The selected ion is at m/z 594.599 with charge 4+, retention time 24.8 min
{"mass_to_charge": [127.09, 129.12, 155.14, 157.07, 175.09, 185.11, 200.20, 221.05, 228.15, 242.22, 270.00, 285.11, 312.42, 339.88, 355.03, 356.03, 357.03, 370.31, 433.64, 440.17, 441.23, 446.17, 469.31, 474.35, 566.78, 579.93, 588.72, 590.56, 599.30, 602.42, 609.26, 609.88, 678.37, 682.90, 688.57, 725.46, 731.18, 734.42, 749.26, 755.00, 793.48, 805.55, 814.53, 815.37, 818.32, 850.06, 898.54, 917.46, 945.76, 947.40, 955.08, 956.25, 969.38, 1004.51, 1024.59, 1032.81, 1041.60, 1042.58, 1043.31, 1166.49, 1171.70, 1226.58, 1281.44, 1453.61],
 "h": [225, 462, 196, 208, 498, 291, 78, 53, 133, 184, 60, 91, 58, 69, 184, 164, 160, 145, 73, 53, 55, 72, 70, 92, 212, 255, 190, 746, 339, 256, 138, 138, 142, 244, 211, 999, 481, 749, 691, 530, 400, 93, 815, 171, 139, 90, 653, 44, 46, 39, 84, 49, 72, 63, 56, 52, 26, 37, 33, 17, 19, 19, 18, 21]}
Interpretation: LAGAQLRPPPMRPVRPVVQHR, very strong
Modifications: none
Elemental formula: C105H179N37O24S
Calculated monoisotopic mass: 2374.3644 Da
Explained intensity: 19%
Assigned peaks:
755.00  y20+++
175.09  y1
731.18  y19+++
185.11  b2
566.78  b11++
242.22  b3
285.11  a4
446.17  y7++
270.00  y4++
441.23  b5
440.17  y3

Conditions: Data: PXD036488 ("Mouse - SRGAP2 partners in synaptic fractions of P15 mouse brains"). The sample originates from Mus musculus. The sample: strain: Swiss; material: brain synaptic membrane fraction; time: postnatal day 15; extract: co-immunoprecipitation, on-bead tryptic digest. enzyme=trypsin. MS instrument: Orbitrap Fusion | fragmentation: HCD. Fragment tolerance: 0.5 m/z.